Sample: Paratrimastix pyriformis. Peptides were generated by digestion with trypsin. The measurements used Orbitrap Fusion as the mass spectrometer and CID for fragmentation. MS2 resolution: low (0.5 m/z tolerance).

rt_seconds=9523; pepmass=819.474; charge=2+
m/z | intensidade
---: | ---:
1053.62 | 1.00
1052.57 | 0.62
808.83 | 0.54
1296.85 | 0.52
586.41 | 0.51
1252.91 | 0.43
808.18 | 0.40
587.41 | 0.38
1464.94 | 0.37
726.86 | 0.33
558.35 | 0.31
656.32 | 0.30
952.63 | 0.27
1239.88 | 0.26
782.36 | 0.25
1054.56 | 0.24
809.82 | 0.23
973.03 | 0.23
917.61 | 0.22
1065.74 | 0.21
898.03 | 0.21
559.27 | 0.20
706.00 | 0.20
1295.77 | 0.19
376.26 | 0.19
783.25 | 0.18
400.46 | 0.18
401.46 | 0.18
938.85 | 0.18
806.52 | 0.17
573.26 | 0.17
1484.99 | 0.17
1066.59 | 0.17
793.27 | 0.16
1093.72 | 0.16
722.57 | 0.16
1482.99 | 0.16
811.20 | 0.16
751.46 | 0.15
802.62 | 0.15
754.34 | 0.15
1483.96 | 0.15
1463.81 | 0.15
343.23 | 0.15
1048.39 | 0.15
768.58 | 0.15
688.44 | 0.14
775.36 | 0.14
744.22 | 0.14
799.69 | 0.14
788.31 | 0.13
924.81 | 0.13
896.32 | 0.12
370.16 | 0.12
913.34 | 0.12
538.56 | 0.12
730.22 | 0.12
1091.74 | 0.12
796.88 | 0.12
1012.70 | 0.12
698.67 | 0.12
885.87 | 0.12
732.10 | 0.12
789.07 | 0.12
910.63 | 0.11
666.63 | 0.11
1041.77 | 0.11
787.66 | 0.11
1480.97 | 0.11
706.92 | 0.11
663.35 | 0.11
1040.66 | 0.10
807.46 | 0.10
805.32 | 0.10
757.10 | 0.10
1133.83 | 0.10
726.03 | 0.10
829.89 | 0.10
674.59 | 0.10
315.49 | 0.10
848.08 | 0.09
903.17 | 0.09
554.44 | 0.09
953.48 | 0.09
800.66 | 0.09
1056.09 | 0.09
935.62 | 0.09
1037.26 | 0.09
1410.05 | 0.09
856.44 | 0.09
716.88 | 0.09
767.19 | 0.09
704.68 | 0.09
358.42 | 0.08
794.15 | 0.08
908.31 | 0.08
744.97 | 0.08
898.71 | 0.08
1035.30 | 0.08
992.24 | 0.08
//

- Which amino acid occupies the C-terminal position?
  The residue is arginine (R).

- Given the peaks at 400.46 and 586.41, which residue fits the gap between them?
  A difference of 185.95 is observed; it matches tryptophan (W), residue mass 186.08.

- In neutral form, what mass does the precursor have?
  The neutral mass is 1636.933 Da, from (m/z − 1.00728) × 2.

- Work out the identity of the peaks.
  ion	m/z
b1	343.23
b2	400.46
a3	558.35
y4	573.26
b3	586.41
y7	856.44
b7	952.63
b7 iso1	953.48
y9	1052.57
b8	1065.74
b8 iso1	1066.59
y11	1295.77
b11	1463.81

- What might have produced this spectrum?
  [TMT6plex]-IGWPVLGIWPDR
Certainty: near certain

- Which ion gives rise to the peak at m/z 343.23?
  That peak, m/z 343.23, is b1: the first residue (I), charge 1+.

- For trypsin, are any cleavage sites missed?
  Zero.